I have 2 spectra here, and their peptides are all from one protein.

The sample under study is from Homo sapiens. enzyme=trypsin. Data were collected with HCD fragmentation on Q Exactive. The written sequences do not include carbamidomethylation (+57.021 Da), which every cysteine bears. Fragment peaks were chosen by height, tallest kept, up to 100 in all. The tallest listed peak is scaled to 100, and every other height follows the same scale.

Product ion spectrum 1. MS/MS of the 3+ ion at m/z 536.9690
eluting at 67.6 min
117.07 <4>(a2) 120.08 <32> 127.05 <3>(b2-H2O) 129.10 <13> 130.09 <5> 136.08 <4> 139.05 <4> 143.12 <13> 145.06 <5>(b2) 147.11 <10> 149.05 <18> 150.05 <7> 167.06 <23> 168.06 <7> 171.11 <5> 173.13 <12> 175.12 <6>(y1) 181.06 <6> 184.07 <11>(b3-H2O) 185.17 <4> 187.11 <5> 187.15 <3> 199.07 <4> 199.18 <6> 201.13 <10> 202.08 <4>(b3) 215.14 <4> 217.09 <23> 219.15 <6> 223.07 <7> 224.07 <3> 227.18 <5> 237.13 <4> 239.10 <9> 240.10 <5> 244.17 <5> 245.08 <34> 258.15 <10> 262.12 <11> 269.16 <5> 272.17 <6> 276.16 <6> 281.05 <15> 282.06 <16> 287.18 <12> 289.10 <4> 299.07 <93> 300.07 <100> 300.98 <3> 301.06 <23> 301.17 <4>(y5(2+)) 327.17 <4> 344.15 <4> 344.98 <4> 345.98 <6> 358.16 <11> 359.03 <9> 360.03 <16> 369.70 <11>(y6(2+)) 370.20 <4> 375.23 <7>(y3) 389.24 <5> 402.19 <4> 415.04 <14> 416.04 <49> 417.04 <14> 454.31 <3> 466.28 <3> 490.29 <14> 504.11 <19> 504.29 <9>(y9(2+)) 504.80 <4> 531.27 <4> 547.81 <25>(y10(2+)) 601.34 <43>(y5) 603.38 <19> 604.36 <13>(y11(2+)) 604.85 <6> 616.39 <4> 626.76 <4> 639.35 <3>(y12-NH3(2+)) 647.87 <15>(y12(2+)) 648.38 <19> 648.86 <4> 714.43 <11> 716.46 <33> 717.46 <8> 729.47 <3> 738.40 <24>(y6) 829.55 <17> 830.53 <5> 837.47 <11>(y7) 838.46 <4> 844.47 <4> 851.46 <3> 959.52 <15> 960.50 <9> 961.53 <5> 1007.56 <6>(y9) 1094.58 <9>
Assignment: GSGLSLSGLVHPELSR - 99%

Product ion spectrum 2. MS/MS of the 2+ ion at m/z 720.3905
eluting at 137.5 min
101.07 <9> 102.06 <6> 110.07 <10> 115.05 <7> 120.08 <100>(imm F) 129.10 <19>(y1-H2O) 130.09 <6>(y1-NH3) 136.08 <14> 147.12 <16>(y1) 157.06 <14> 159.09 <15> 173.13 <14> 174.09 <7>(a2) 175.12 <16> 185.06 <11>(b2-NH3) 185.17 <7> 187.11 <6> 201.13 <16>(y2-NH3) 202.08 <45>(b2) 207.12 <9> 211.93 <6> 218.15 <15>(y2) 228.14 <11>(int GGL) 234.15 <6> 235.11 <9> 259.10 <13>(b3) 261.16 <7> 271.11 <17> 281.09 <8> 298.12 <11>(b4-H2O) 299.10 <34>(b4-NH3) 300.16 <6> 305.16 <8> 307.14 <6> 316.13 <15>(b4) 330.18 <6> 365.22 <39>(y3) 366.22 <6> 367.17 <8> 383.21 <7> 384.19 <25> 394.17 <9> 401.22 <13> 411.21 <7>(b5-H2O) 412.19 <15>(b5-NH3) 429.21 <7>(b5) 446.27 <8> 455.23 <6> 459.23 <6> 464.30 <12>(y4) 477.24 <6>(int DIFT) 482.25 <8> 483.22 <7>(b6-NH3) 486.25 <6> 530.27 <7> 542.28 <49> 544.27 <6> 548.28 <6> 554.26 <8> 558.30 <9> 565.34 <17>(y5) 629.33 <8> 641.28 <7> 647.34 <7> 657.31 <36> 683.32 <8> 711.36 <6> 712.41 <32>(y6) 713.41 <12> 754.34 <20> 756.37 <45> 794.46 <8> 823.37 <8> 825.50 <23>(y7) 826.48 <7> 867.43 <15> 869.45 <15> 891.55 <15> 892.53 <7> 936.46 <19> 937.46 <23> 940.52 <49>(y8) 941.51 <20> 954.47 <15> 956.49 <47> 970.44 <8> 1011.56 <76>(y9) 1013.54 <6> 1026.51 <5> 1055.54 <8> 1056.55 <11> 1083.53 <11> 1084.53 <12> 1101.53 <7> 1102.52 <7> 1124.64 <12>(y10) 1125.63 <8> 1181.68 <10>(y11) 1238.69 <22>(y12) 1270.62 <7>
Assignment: SNGGLADIFTVFAK - 99%

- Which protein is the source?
  Very long-chain specific acyl-CoA dehydrogenase, mitochondrial (ACADVL, P49748).

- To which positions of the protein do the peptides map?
  SNGGLADIFTVFAK (251-264), GSGLSLSGLVHPELSR (516-531).

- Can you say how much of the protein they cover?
  Covered: 30 of 655 residues = 5%.